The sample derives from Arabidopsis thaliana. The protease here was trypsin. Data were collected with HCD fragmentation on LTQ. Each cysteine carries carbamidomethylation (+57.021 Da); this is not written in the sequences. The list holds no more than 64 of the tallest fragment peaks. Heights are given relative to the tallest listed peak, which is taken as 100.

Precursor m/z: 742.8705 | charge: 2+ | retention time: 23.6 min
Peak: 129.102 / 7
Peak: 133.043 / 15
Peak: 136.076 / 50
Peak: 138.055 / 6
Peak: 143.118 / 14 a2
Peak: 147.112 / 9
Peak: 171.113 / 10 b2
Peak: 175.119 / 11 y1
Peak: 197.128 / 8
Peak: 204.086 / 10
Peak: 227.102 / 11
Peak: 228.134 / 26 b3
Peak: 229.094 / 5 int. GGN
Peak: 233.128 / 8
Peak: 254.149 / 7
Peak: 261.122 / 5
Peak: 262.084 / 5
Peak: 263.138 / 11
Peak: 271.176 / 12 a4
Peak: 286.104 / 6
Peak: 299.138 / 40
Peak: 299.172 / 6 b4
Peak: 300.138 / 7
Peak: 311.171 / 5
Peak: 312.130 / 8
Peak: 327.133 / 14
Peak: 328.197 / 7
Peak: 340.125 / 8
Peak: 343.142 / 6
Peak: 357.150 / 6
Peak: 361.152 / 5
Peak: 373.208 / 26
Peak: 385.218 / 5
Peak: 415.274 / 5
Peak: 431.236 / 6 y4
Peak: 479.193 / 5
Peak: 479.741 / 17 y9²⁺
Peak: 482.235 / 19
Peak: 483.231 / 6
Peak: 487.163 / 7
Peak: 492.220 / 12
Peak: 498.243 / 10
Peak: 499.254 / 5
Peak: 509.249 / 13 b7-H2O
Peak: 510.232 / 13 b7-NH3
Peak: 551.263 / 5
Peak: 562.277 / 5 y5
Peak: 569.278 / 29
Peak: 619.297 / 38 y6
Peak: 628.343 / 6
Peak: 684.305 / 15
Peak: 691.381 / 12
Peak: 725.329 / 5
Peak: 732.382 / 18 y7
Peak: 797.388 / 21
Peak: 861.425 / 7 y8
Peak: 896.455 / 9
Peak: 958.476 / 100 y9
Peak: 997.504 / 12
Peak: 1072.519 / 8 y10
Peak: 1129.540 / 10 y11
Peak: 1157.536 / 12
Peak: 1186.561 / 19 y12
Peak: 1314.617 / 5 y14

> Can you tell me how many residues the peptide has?
Residue count: 16.

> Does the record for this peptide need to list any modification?
Nope.

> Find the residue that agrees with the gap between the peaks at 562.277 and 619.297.
Observed 57.020, residue mass 57.021, matched to glycine (G).

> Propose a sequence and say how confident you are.
GLGAGGNPEIGMNAAR
Chance of being right: 99%

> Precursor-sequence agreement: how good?
Compared with the calculated m/z (742.8674), the error amounts to +4.2 ppm.

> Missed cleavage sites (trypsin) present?
No missed cleavages.

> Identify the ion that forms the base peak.
The signal at m/z 958.476 corresponds to y9, namely the last 9 residues (PEIGMNAAR), charge 1+.

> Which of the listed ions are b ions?
b2, b3 and b4.